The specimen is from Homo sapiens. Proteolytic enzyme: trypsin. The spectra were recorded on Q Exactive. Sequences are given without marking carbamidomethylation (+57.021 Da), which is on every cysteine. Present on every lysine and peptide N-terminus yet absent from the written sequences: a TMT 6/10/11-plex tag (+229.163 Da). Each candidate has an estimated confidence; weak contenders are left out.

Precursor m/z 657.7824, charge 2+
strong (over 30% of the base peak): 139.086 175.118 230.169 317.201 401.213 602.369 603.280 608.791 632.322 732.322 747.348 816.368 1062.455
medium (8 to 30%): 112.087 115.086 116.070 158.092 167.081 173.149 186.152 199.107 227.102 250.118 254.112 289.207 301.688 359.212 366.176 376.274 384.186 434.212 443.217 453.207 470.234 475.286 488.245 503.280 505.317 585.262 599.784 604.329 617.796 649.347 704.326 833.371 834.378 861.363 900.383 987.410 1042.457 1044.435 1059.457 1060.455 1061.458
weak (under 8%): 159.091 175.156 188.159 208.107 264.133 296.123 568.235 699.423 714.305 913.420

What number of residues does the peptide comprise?
The peptide has 8 residues.

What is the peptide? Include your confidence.
SWEDS[+79.9663]PER
Reliability: confident, 99%
Could also be: n/a

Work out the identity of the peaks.
- 175.118: y1
- 608.791: precursor-H3PO4 2+
- 230.169: intact tag
- 401.213: y3
- 747.348: b4
- 632.322: b3
- 317.201: b1
- 816.368: b5-H3PO4
- 470.234: y4-H3PO4
- 503.280: b2
- 585.262: y5-H3PO4
- 604.329: a3
- 475.286: a2
- 384.186: y3-NH3
- 158.092: y1-NH3
- 289.207: a1
- 112.087: imm(R-NH3)
- 227.102: internal-PE
- 1042.457: b7-H3PO4
- 199.107: internal-PE-CO
- 900.383: y7-H3PO4
- 159.091: imm(W)
- 913.420: b6-H3PO4
- 714.305: y6-H3PO4

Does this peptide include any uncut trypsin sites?
No site was missed.

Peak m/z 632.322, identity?
m/z 632.322 is due to b3, that is, the first 3 residues (SWE), charge 1+.

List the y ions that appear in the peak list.
y1 and y3.